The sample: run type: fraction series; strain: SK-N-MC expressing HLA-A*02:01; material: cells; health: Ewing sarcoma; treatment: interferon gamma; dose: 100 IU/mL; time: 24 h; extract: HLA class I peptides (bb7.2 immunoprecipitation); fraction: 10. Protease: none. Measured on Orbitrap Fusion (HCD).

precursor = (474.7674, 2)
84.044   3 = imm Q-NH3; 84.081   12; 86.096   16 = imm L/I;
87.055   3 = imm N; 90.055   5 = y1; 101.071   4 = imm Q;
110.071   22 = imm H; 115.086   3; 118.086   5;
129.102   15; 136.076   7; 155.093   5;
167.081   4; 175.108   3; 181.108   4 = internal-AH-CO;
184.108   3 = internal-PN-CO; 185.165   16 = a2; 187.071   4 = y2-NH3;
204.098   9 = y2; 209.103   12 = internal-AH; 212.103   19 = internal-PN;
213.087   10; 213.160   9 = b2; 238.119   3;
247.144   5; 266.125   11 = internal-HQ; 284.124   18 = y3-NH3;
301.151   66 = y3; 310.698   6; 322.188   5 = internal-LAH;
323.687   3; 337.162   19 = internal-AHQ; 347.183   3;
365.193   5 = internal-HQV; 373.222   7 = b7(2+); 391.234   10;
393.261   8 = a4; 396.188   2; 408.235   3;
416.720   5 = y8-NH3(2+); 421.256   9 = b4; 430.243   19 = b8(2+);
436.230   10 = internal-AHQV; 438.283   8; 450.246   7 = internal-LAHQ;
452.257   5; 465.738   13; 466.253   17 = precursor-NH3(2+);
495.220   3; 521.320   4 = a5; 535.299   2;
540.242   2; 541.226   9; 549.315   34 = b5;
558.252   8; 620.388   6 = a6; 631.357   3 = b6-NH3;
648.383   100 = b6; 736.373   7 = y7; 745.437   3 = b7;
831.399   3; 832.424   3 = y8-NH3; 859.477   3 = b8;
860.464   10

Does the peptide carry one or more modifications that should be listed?
No.

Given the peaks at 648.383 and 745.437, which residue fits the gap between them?
It works out to 97.054, which fits proline (P) (residue mass 97.053).

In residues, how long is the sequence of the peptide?
Peptide length = 9 residues.

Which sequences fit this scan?
VLAHQVPNA, confident

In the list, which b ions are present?
b2, b4, b5, b6, b7 and b8.

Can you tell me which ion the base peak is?
At m/z 648.383 the ion is b6, which denotes the first 6 residues (VLAHQV), charge 1+.

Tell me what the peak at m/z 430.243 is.
Peak at m/z 430.243, assigned b8(2+): the first 8 residues (VLAHQVPN), charge 2+.

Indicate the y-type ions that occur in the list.
y1, y2, y3 and y7.